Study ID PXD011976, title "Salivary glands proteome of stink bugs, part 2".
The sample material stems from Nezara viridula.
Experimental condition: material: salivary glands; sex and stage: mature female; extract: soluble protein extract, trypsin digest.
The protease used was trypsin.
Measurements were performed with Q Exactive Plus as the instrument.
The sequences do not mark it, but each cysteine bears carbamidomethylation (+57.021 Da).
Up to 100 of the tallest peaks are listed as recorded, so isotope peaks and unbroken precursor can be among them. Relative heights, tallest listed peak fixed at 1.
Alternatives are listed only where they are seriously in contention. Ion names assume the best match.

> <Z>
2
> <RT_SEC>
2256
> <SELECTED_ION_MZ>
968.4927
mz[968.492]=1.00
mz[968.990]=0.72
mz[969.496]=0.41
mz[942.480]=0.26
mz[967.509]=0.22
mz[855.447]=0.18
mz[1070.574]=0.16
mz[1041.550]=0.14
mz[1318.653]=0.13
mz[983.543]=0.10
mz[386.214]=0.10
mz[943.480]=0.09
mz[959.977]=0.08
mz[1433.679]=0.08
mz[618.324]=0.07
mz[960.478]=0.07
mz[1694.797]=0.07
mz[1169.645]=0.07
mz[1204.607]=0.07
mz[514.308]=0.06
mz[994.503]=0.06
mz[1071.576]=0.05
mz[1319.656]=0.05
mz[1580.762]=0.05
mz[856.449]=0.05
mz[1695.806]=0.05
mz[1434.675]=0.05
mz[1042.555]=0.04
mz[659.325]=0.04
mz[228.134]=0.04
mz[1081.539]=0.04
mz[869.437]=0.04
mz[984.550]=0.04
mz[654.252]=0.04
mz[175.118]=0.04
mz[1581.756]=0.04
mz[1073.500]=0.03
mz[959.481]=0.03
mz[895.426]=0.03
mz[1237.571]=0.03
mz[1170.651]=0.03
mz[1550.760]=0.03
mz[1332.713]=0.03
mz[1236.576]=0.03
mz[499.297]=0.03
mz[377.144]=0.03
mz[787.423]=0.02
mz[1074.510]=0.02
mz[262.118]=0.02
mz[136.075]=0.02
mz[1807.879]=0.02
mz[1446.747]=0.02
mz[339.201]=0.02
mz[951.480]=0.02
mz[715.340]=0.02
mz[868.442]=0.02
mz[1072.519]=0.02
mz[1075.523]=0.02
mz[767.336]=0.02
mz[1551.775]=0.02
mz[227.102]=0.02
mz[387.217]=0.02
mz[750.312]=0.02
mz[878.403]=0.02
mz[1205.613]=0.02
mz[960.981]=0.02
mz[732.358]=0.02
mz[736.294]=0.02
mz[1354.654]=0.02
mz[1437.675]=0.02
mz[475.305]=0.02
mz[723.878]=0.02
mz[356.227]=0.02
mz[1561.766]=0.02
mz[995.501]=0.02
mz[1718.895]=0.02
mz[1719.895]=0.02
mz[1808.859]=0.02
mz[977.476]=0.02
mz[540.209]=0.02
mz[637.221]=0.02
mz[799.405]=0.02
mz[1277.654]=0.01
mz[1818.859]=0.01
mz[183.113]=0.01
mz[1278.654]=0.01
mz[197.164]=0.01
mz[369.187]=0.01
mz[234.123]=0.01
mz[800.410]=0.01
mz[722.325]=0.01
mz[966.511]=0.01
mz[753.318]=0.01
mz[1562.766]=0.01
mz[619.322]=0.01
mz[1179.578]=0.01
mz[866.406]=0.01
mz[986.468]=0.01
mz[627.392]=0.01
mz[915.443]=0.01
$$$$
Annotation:
136.075: imm. Y
175.118: y(1)
228.134: IN internal
234.123: NF-CO internal
262.118: NF internal
339.201: b(3)-NH3
356.227: b(3)
369.187: y(3)-NH3
377.144: NFD internal
386.214: y(3)
387.217: y(3) 13C
499.297: y(4)
540.209: FDNY internal
618.324: b(5)
619.322: b(5) 13C
659.325: y(5)
715.340: b(6)-NH3
732.358: b(6)
855.447: y(7)
856.449: y(7) 13C
878.403: b(7)-NH3
895.426: b(7)
942.480: y(8)
943.480: y(8) 13C
959.481: parent-H2O++
959.977: parent-NH3++
960.478: parent-NH3++ 13C
960.981: parent-NH3++ 13C2
968.492: parent++
968.990: parent++ 13C
969.496: parent++ 13C2
977.476: b(8)-NH3
994.503: b(8)
995.501: b(8) 13C
1041.550: y(9)
1042.555: y(9) 13C
1081.539: b(9)
1204.607: y(10)
1205.613: y(10) 13C
1277.654: b(11)
1278.654: b(11) 13C
1318.653: y(11)
1319.656: y(11) 13C
1433.679: y(12)
1434.675: y(12) 13C
1437.675: b(12)
1550.760: b(13)
1551.775: b(13) 13C
1580.762: y(13)
1581.756: y(13) 13C
1694.797: y(14)
1695.806: y(14) 13C
1807.879: y(15)
Likeliest peptide: KINFDNYVSPVCLPNR (0.99)
Precursor error: +1.8 ppm; Share of listed intensity explained: 76%; Bonds covered: 13 of 15; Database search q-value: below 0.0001; Source protein: Peptidase S1 domain-containing protein (NEZAVI_LOCUS10084, A0A9P0HFL5); Organism: Nezara viridula